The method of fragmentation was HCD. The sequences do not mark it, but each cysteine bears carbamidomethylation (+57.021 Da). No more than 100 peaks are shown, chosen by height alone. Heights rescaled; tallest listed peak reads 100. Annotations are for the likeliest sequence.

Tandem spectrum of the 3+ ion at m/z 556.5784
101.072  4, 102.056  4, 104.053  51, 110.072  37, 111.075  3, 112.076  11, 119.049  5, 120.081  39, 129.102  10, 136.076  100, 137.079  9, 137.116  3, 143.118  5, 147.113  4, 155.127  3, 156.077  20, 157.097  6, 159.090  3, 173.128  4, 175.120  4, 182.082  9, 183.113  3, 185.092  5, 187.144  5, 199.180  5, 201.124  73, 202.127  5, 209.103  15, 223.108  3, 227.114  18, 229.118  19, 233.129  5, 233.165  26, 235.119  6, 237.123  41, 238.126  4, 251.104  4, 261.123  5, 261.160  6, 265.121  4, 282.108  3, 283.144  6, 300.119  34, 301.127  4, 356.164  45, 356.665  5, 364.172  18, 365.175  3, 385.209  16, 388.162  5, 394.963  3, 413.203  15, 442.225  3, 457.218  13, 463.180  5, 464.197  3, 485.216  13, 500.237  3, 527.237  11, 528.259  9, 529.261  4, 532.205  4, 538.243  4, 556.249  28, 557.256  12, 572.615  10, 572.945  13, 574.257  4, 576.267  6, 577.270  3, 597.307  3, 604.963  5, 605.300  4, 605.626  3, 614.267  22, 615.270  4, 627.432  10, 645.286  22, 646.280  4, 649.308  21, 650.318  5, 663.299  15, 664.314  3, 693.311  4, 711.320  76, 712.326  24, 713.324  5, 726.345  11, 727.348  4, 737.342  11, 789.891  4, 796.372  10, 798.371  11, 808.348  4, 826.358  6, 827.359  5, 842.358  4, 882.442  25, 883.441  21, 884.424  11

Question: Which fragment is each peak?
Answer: 156.077: y1 | 227.114: y2 | 364.172: y3 | 527.237: y4 | 614.267: y5 | 711.320: y6 | 356.164: y6^2 | 842.358: y7 | 261.123: b2 | 463.180: b4 | 576.267: b5 | 663.299: b6 | 826.358: b7 | 209.103: y2-H2O | 693.311: y6-H2O | 645.286: b6-H2O | 808.348: b7-H2O | 233.129: a2 | 798.371: a7 | 157.097: int PS-CO | 173.128: int IS-CO | 183.113: int IS-H2O | 185.092: int PS | 201.124: int IS | 223.108: int SY-CO | 229.118: int DI | 251.104: int SY | 282.108: int PSD-H2O | 300.119: int PSD | 301.127: int YH | 388.162: int SYH | 413.203: int PSDI | 485.216: int PSYH | 500.237: int PSDIS | 556.249: int PSYHA | 104.053: imm(M) | 110.072: imm(H) | 136.076: imm(Y) | 111.075: imm(H) 13C | 137.079: imm(Y) 13C | 202.127: int IS 13C | 356.665: y6^2 13C | 365.175: y3 13C | 557.256: int PSYHA 13C | 577.270: b5 13C | 615.270: y5 13C | 712.326: y6 13C | 713.324: y6 13C2 | 827.359: b7 13C

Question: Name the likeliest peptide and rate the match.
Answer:
1. YPSDISYMPSYHAH | very high

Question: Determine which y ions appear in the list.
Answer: y1, y2, y3, y4, y5, y6 and y7.

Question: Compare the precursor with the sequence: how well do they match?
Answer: Compared with the calculated m/z (556.5768), the error amounts to +2.9 ppm.